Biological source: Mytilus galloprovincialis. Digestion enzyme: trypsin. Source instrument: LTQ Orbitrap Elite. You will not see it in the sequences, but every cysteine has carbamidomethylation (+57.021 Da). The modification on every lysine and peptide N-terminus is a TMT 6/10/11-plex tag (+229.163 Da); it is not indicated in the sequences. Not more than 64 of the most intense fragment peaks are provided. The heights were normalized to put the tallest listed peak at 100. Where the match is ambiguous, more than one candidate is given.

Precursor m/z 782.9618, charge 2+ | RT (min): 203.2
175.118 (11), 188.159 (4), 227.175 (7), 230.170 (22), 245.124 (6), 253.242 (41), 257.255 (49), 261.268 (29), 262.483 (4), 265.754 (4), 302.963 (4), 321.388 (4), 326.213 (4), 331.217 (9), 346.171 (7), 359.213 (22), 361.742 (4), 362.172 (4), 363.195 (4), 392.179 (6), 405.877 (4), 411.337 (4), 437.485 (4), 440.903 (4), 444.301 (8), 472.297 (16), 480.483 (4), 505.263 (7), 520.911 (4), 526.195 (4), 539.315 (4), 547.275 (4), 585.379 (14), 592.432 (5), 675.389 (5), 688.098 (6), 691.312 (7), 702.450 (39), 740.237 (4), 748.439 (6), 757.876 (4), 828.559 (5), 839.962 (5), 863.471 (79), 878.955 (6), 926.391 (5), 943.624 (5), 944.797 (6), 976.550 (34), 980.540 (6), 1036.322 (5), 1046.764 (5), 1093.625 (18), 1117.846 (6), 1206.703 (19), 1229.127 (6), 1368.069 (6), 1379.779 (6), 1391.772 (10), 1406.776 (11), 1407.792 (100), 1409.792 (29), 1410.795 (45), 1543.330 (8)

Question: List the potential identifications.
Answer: EILYDLLLTSR, very high

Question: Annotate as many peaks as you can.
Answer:
175.118 → y(1)
230.170 → whole tag
245.124 → y(2)-NH3
331.217 → a(1)
346.171 → y(3)-NH3
359.213 → b(1)
363.195 → y(3)
392.179 → int LYD
444.301 → a(2)
472.297 → b(2)
505.263 → int ILYD
585.379 → b(3)
702.450 → y(6)
748.439 → b(4)
863.471 → b(5)
976.550 → b(6)
980.540 → y(8)
1093.625 → y(9)
1206.703 → y(10)

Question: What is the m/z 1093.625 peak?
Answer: The m/z 1093.625 peak is y(9), meaning the last 9 residues (LYDLLLTSR), charge 1+.

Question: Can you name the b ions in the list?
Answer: b1, b2, b3, b4, b5 and b6.

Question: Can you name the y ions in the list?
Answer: y1, y3, y6, y8, y9 and y10.